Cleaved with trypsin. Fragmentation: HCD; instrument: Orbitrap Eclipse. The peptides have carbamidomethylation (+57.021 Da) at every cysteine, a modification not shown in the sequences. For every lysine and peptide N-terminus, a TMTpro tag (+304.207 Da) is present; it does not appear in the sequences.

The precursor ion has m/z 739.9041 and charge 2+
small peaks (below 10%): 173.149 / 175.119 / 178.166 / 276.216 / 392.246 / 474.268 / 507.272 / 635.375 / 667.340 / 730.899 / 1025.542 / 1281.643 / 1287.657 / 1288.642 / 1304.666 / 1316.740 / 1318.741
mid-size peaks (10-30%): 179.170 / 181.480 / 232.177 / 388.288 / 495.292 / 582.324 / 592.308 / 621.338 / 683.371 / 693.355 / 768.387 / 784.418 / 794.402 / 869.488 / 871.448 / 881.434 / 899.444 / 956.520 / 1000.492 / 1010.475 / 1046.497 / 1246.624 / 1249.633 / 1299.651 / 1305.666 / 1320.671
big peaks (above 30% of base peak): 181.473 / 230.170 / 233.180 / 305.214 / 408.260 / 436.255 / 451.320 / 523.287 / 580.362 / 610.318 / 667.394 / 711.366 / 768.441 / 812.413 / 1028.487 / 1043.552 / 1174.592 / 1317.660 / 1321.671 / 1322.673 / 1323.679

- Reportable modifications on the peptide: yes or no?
  No, nothing to report.

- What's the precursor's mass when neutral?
  Neutral mass: 1477.794 Da; formula: (m/z − 1.00728) × 2.

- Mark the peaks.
  y1 +K 451.320, y2 +E 580.362, y3 +S 667.394, y4 +T 768.441, y5 +T 869.488, y6 +S 956.520, y7 +S 1043.552, b1 +M 436.255, b2 +S 523.287, b3 +S 610.318, b4 +T 711.366, b5 +T 812.413, b6 +S 899.444, b7 +E 1028.487, y7-H2O 1025.542, b3-H2O 592.308, b4-H2O 693.355, b5-H2O 794.402, b6-H2O 881.434, b7-H2O 1010.475, a1 408.260, a2 495.292, a3 582.324, a4 683.371, a5 784.418, a6 871.448, a7 1000.492, precursor-H2O²⁺ 730.899, cleaved tag 305.214

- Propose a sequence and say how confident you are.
  MSSTTSEK (99%)

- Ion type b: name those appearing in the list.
  b1, b2, b3, b4, b5, b6 and b7.

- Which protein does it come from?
  G protein-activated inward rectifier potassium channel 1 (KCNJ3, P48549, Homo sapiens), residues 419 to 426 (other genes whose proteins hold it: 1).

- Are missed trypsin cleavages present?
  No missed cleavages.

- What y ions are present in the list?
  y1, y2, y3, y4, y5, y6 and y7.